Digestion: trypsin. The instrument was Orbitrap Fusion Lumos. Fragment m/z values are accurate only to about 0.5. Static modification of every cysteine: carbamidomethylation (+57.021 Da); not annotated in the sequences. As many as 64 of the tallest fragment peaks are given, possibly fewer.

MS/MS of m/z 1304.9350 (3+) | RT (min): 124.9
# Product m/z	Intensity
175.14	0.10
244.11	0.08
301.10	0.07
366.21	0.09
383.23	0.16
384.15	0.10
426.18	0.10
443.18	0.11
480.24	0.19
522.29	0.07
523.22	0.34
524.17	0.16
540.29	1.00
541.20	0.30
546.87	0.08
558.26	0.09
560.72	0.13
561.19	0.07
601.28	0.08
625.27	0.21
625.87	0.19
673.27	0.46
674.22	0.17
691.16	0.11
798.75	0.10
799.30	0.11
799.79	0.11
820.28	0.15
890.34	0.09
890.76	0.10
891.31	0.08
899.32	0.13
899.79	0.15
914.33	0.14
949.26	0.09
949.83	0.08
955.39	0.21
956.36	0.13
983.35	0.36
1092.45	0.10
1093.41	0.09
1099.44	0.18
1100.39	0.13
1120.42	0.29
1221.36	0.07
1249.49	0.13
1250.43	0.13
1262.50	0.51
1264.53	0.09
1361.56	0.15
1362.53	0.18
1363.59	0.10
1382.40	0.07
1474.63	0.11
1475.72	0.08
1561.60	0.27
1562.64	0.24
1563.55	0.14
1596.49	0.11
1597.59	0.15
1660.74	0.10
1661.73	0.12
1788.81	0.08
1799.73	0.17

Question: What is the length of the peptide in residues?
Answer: Its length is 34 residues.

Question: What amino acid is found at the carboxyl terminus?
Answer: It is arginine (R).

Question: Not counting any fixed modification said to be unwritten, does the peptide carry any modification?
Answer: No, none to report.

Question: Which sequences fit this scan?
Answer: TREGNDFYHEMTDSNVIDKVSLVYGQMNEPPGNR (near certain, 99%)

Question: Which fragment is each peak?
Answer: 540.29 is y5 | 1262.50 is y11 | 673.27 is b6 | 983.35 is b8 | 523.22 is y5-NH3 | 1120.42 is b9 | 1561.60 is y14 | 1562.64 is y14 iso1 | 955.39 is a8 | 625.27 is b10++ | 1099.44 is y10 | 1362.53 is b11-H2O | 674.22 is b6 iso1 | 524.17 is y5-NH3 iso1 | 1361.56 is y12 | 820.28 is b7 | 899.79 is b15++ | 914.33 is y8 | 1249.49 is b10 | 1250.43 is b10 iso1 | 1100.39 is y10 iso1 | 560.72 is b9++ | 1661.73 is y15 iso1 | 1596.49 is b13 | 799.30 is b13++ | 443.18 is y4 | 1474.63 is y13 | 175.14 is y1 | 1092.45 is a9 | 1660.74 is y15 | 1363.59 is b11-H2O iso1 | 426.18 is b4-H2O or y4-NH3 | 558.26 is b5 | 1475.72 is y13 iso1 | 1788.81 is y16 | 522.29 is y5-H2O | 1221.36 is a10

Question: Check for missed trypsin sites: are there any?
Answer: Cleavage was missed after R2 and K19, for a total of 2.

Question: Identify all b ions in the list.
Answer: b5, b6, b7, b8, b9, b10, b13 and b15.

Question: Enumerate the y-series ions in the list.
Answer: y1, y4, y5, y8, y10, y11, y12, y13, y14, y15 and y16.

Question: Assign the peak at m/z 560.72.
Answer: The ion b9++ gives the peak at m/z 560.72; it corresponds to the first 9 residues (TREGNDFYH), charge 2+.